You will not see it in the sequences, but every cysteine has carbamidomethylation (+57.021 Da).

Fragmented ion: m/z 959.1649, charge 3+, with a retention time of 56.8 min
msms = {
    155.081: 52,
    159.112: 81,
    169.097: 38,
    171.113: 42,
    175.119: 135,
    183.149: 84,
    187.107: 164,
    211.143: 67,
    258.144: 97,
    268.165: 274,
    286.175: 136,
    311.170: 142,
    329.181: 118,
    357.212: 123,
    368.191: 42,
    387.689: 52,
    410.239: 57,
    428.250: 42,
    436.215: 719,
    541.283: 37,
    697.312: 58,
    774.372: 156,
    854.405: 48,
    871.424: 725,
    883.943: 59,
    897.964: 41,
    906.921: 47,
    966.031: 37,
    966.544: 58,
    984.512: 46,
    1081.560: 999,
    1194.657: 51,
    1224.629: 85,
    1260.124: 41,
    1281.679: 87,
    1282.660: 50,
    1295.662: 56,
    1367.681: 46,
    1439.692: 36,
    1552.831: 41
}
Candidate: VSVAAGSEEDHKLGTLSLPLPPAQTSDR [0.90]
Modified residues: none
Theoretical neutral mass: 2874.4723 Da
Precursor mass error: +0.2 ppm
Explained intensity: 87%
Organism: Homo sapiens
Annotation: 159.112 = a2, 169.097 = b2-18, 171.113 = int(VA), 175.119 = y1, 183.149 = int(LP-28), 187.107 = b2, 211.143 = int(LP), 258.144 = int(SVA), 268.165 = b3-18, 286.175 = b3, 329.181 = int(SVAA), 357.212 = b4, 387.689 = y7^2, 410.239 = b5-18, 428.250 = b5, 436.215 = y8^2, 541.283 = y10^2, 774.372 = y7, 854.405 = y8-17, 871.424 = y8, 897.964 = b18^2, 966.031 = y18^2, 984.512 = y9, 1081.560 = y10, 1224.629 = y23^2, 1281.679 = y12, 1295.662 = y25^2, 1552.831 = y15

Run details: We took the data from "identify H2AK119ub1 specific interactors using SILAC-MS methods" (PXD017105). The sample originates from Homo sapiens. Sample conditions: strain: HEK293T; material: nuclear extract pull-down; extract: mononucleosome pull-down, in-gel digest; bait: H2AK119ub1 mononucleosome and unmodified H2A mononucleosome mixed. Proteolytic enzyme: trypsin. Instrument: Q Exactive, HCD.